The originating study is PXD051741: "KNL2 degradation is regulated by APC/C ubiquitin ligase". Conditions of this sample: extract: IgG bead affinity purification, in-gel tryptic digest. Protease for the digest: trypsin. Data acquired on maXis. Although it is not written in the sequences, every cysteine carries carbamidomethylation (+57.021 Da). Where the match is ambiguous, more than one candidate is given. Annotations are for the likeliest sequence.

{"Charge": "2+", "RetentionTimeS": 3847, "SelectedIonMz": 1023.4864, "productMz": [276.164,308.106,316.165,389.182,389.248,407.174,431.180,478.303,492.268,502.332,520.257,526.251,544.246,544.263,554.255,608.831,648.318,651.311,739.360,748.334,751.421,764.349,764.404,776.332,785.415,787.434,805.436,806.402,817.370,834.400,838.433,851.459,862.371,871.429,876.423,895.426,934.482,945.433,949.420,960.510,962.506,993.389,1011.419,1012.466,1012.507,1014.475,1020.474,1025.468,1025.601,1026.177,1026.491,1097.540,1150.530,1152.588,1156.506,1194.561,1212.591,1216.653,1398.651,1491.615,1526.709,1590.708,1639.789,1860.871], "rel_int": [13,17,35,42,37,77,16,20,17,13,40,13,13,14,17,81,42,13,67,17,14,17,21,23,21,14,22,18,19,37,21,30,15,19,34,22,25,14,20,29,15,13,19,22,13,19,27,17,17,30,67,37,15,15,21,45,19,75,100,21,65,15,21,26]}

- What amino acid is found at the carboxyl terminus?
  R (arginine).

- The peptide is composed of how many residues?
  Residue count: 16.

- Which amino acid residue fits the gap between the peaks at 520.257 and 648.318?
  Measured gap 128.061 versus residue mass 128.059: a match to glutamine (Q).

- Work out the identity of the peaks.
  276.164 y2 +TR | 389.248 y3 +I | 502.332 y4 +L | 805.436 y7 +SSE | 934.482 y8 +E | 1097.540 y9 +Y | 1398.651 y11 +WD | 1526.709 y12 +Q | 1639.789 y13 +L | 308.106 b2 +FC | 407.174 b3 +V | 520.257 b4 +L | 648.318 b5 +Q | 834.400 b6 +W | 949.420 b7 +D | 787.434 y7-H2O | 1194.561 y10-H2O | 817.370 b6-NH3 | 806.402 a6 | 1014.475 precursor-H2O++

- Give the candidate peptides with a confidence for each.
  FCVLQWDYESSELITR
Assignment confidence: near certain

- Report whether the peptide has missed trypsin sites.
  Count: 0.

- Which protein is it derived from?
  DNA damage-binding protein 1b (DDB1B, O49552), residues 87 to 102; number of other genes with the same peptide: 3.

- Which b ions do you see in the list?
  b2, b3, b4, b5, b6 and b7.